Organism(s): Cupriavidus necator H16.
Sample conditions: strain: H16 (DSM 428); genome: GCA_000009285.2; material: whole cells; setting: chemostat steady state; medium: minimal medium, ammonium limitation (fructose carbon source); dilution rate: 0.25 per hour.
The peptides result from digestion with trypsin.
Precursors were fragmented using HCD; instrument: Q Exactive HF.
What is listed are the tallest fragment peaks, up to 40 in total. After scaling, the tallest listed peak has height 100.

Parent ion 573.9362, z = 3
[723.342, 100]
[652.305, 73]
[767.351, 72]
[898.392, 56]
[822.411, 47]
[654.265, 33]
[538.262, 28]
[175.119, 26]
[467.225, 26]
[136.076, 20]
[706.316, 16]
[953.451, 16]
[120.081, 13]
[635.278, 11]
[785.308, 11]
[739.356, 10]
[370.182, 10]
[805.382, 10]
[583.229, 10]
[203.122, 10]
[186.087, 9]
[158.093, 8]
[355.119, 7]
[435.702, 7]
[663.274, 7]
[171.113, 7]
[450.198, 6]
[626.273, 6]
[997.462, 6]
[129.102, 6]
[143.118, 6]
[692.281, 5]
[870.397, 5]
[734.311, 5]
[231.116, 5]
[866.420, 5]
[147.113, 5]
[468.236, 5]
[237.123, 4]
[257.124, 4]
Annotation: 136.076 -> immonium Y, 143.118 -> int. VA-CO, 158.093 -> y1-NH3, 171.113 -> int. VA, 175.119 -> y1, 186.087 -> int. AN, 203.122 -> int. MV-CO, 231.116 -> int. MV, 257.124 -> int. ANA, 355.119 -> b3, 467.225 -> y3, 538.262 -> y4, 583.229 -> b5, 626.273 -> a6, 635.278 -> y5-NH3, 652.305 -> y5, 654.265 -> b6, 706.316 -> y6-NH3, 723.342 -> y6, 739.356 -> a7, 767.351 -> b7, 805.382 -> y7-NH3, 822.411 -> y7, 870.397 -> a8, 898.392 -> b8, 953.451 -> y8, 997.462 -> b9
Top candidate: GC[Carbamidomethyl]HLDALMVANAYER
Estimated probability: 0.99
Alternatives: -
Mods: carbamidomethylation on C2
Elemental formula: C72H114N22O23S2
Monoisotopic mass: 1718.7869 Da
Error: -0.1 ppm
Explained intensity: 87%
Bond coverage: 10 of 14
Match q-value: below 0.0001
Neutral mass: 1718.787 Da
Order not shown by the fragments: G1-H3, L4-D5, Y13-E14